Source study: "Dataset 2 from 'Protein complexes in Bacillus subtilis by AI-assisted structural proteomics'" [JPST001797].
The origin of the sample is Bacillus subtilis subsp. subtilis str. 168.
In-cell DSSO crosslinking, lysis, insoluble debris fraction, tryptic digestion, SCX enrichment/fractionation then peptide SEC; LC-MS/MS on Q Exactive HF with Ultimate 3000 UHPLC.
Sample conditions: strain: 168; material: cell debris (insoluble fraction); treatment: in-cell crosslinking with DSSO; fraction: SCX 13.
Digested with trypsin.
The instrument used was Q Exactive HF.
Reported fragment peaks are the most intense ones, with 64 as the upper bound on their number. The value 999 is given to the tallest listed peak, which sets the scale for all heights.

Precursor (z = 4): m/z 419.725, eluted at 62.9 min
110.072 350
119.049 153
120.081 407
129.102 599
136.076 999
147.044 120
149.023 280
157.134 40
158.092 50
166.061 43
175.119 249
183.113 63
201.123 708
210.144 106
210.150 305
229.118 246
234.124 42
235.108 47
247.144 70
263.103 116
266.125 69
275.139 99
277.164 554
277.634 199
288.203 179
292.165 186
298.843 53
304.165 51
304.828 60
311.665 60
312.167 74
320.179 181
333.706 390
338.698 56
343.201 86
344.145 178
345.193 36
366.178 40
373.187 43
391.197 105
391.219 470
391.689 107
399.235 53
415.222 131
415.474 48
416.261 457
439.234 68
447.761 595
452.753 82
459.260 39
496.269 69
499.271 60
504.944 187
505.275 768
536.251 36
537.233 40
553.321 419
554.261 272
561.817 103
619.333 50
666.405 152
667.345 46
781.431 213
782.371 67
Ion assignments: Y immonium (136.076); y8^2+ (505.275); internal DL-CO (201.123); y7^2+ (447.761); y4^2+ (277.164); y6^2+ (391.219); y3 (416.261); y4 (553.321); F immonium (120.081); y5^2+ (333.706); H immonium (110.072); b4 (554.261); y1 (175.119); internal DL (229.118); y6 (781.431); b4^2+ (277.634); y12^3+ (504.944); b2 (292.165); y2 (288.203); internal DLD (344.145); y5 (666.405); prec-H2O^4+ (415.222); internal FD (263.103); b6^2+ (391.689); internal KFD (391.197); y9^2+ (561.817); b2-NH3 (275.139); internal HQ (266.125); y8-H2O^2+ (496.269); b3 (439.234); b6 (782.371); y7^3+ (298.843); y3-NH3 (399.235); y10^2+ (619.333); y1-NH3 (158.092); prec-H2O^4+ M+1 (415.474); internal FD-CO (235.108); b5 (667.345); internal DLH (366.178); b4-NH3 (537.233); b4-H2O (536.251)
Possible identities:
1. YKFDLDLDLHQLR, 0.99
Molecular formula: C77H118N20O22
Explained intensity: 78%
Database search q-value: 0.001
Protein: Teichoic acid poly(glycerol phosphate) polymerase (tagF, P13485)
Location: 586-598
Species: Bacillus subtilis
Neutral mass: 1674.871 Da
Order not shown by the fragments: none